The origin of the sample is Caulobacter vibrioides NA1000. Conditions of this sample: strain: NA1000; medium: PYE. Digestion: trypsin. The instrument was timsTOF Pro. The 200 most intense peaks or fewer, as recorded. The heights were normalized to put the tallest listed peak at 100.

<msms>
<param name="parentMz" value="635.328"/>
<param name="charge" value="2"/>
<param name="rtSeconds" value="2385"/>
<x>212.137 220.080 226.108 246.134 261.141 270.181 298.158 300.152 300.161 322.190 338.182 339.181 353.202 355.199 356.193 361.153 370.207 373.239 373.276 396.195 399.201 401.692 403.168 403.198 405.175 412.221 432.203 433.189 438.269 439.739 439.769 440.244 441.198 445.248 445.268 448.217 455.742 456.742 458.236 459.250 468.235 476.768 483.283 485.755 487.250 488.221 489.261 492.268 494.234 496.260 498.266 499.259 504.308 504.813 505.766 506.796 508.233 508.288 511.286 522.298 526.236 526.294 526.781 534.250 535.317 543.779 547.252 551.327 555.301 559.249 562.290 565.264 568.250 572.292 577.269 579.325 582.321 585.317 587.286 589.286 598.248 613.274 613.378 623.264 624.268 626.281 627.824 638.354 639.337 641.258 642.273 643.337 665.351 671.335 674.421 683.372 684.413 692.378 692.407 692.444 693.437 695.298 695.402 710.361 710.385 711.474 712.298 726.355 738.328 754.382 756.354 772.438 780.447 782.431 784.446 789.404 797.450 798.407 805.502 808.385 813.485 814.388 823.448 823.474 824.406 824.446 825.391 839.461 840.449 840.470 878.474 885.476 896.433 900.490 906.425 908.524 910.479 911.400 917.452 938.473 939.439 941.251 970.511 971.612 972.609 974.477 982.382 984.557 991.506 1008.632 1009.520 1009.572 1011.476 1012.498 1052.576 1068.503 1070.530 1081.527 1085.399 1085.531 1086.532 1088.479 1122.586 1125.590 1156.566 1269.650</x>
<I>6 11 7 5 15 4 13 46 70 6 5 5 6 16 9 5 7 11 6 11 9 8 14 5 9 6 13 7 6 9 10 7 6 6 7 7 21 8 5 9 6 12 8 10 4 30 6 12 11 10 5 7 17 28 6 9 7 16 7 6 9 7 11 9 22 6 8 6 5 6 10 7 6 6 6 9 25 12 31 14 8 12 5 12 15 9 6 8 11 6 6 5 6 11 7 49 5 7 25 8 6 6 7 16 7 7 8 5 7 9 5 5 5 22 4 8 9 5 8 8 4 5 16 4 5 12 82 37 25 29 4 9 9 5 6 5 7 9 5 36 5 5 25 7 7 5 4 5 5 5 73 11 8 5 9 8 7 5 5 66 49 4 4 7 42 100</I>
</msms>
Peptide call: LADMGVTHLALE
Confidence: 0.99
Modified residues: none
Elemental formula: C55H92N14O18S
Calculated mass: 1268.6435 Da
Backbone bonds with an ion: 11 of 11
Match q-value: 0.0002
Protein: UDP-N-acetylmuramoyl-L-alanyl-D-glutamate--2,6-diaminopimelate ligase (murE, Q9A595)
Cleavage: one end was not made by the enzyme
Order not shown by the fragments: none
Fragment annotation: y2+ 261.141, y4+ 445.268, y5+ 582.321, y6+ 683.372, y7+ 782.431, y8+ 839.461, y9+ 970.511, y9++ 485.755, y10+ 1085.531, y11+ 1156.566, b3+ 300.152, b5+ 488.221, b6+ 587.286, b8+ 825.391, b9+ 938.473, b10+ 1009.520, b11+ 1122.586, y6-H2O+ 665.351, b10-H2O+ 991.506, b10-H2O++ 496.260, a9+ 910.479, prec+ 1269.650, int VTH 338.182, y8+ 13C 840.470, y10+ 13C 1086.532